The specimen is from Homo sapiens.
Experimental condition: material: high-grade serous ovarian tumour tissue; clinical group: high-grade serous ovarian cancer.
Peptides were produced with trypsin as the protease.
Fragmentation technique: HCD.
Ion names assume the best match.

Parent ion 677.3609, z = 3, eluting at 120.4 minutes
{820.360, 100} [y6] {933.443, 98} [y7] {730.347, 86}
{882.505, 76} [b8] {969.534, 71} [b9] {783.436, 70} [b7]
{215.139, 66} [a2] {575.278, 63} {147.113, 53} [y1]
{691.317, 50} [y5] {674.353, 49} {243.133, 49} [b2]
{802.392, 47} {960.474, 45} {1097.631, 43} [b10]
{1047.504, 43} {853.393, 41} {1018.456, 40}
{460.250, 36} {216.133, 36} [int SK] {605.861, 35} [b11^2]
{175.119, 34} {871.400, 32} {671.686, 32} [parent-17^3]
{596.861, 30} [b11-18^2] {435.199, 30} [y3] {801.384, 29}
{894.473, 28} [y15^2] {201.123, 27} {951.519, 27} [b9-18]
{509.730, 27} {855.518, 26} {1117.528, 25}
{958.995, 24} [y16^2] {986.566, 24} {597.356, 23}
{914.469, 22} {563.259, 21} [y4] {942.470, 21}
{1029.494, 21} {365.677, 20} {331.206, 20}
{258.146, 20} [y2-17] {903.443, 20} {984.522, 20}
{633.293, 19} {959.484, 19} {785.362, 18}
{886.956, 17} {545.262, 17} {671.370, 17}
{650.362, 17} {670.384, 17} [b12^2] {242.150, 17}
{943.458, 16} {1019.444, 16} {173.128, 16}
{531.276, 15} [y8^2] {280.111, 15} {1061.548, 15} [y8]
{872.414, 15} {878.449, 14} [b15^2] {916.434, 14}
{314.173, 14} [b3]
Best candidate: LEALRAEVSKLEQQC[Carbamidomethyl]QK
Certainty: 0.99
Formula: C85H148N26O29S; Backbone bonds with an ion: 13 of 16; Protein: Nuclear mitotic apparatus protein 1 (NUMA1, Q14980); Protein positions: 1122-1138; Stretches of unproven order: L4-E7